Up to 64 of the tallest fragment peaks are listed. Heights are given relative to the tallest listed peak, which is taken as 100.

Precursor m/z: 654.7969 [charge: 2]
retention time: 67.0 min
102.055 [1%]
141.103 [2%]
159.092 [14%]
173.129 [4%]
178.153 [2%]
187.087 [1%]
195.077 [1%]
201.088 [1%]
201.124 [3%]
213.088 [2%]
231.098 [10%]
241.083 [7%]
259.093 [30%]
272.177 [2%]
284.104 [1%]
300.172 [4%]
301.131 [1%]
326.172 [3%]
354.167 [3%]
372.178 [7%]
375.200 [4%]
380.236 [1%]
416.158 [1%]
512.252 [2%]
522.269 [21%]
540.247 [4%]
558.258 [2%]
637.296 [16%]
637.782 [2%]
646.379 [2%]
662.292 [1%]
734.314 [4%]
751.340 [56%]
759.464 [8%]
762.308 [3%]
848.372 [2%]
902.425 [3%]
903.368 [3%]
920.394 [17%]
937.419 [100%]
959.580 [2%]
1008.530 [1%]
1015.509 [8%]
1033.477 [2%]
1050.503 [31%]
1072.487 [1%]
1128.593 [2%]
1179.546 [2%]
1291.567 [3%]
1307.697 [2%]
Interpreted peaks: 375.200: y3, 522.269: y4, 637.296: y5, 751.340: y6, 937.419: y7, 1050.503: y8, 1179.546: y9, 259.093: b2, 372.178: b3, 558.258: b4, 201.088: y2-H2O, 734.314: y6-NH3, 920.394: y7-NH3, 1033.477: y8-NH3, 241.083: b2-H2O, 354.167: b3-H2O, 540.247: b4-H2O, 1072.487: b8-H2O, 102.055: a1, 231.098: a2, 272.177: int. IW-CO, 300.172: int. IW, 301.131: int. WN, 416.158: int. WND, 159.092: immonium W
Possible sequences:
  EEIWNDFREA, 99%
Elemental formula: C58H81N15O20
Calculated monoisotopic mass: 1307.5782 Da
Mass error: +0.8 ppm
Source protein: Methionine aminopeptidase 2 (METAP2, P50579)

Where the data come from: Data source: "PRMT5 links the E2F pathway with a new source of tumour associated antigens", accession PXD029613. The material is from Homo sapiens. Recorded for this sample: strain: HCT116; material: colon cancer cells. Digestion: none; peptides measured without protease treatment. Measurements were performed with Orbitrap Fusion Lumos as the instrument.